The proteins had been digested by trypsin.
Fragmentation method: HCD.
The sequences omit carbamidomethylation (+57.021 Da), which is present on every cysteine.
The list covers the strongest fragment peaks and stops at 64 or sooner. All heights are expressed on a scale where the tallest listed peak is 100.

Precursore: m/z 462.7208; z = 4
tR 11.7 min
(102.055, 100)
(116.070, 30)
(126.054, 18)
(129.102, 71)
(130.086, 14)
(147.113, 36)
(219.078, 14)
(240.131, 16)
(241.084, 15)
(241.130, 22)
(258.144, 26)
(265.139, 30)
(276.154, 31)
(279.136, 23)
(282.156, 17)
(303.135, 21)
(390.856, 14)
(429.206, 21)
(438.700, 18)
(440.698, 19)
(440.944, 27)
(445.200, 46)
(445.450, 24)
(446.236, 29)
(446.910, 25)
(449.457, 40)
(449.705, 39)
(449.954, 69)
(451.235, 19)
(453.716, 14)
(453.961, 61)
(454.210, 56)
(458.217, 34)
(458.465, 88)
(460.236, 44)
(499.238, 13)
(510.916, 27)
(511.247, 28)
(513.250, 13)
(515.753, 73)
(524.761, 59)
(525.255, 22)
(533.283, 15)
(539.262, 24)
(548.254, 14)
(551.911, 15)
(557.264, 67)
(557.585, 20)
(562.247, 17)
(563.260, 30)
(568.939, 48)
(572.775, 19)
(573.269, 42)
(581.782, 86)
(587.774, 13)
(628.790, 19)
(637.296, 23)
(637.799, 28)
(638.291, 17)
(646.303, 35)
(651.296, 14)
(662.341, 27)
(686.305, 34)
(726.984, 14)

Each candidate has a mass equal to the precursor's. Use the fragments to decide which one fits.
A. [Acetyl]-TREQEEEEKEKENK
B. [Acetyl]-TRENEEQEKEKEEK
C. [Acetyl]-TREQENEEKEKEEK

Answer C: [Acetyl]-TREQENEEKEKEEK. In terms of matched b and y ions, the counts are 8 for A, 7 for B and 13 for C.

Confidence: 99%
Peak annotations: immonium E at 102.055, a1 at 116.070, y1-H2O at 129.102, y1-NH3 at 130.086, y1 at 147.113, y2-H2O at 258.144, y2 at 276.154, b4 2+ at 279.136, b2-H2O at 282.156, b3 at 429.206, y7-H2O 2+ at 451.235, precursor-H2O 4+ at 458.217, precursor-NH3 4+ at 458.465, y7 2+ at 460.236, y8-H2O 2+ at 515.753, y8 2+ at 524.761, y4 at 533.283, b4-H2O at 539.262, b4 at 557.264, y13 3+ at 568.939, y9-H2O 2+ at 572.775, y9-NH3 2+ at 573.269, y9 2+ at 581.782, y10-H2O 2+ at 637.296, y10-NH3 2+ at 637.799, y10 2+ at 646.303, y5 at 662.341, b5 at 686.305